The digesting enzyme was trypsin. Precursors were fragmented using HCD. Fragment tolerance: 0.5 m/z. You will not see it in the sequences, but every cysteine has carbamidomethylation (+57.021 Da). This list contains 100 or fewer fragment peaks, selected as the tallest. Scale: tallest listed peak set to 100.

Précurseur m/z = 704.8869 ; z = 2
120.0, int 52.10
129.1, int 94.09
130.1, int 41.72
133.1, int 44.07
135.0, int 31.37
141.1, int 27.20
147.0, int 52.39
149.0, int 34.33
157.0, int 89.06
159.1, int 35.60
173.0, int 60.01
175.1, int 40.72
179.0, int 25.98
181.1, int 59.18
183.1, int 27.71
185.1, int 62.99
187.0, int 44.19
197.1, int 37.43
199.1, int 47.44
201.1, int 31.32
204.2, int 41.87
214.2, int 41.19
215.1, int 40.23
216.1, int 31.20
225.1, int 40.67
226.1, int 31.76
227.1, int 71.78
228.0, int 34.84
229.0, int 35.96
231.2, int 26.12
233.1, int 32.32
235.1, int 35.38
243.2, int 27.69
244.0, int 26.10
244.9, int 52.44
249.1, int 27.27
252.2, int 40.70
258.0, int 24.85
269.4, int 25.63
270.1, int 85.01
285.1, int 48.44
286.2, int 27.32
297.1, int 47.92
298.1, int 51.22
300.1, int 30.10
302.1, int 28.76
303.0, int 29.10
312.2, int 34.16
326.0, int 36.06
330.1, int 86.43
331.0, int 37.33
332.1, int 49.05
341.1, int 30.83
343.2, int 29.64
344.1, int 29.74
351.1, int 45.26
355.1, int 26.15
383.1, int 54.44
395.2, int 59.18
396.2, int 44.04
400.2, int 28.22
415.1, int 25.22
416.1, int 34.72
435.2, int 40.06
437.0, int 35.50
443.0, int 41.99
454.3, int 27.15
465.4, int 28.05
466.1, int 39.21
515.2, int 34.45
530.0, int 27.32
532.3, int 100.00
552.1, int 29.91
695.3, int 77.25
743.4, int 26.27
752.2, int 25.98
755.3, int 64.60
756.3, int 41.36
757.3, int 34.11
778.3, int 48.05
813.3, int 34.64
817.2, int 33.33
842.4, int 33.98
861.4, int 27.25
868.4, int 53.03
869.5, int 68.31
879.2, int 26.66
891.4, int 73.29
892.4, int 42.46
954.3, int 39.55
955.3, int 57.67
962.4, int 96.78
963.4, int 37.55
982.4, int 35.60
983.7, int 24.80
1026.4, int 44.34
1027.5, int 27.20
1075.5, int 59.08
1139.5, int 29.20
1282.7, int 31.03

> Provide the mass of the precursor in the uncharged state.
1407.759 Da = 2 × (m/z − 1.00728).

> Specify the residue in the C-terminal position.
R (arginine).

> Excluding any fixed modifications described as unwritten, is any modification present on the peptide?
Yes (carbamylation on the N-terminus and oxidation on M6).

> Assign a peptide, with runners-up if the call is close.
[Carbamyl]-LIIALM[Oxidation]YPPYR
Match confidence: highly likely

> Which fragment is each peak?
| m/z | ion |
|---|---|
| 175.1 | y1 |
| 435.2 | y3 |
| 532.3 | y4 |
| 695.3 | y5 |
| 842.4 | y6 |
| 955.3 | y7 |
| 1026.4 | y8 |
| 1139.5 | y9 |
| 157.0 | b1 |
| 270.1 | b2 |
| 383.1 | b3 |
| 454.3 | b4 |
| 129.1 | a1 |
| 355.1 | a3 |
| 1027.5 | y8 M+1 |

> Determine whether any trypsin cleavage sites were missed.
Zero.

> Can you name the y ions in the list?
y1, y3, y4, y5, y6, y7, y8 and y9.

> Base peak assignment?
Ion y4 is the peak at m/z 532.3: the last 4 residues (PPYR), charge 1+.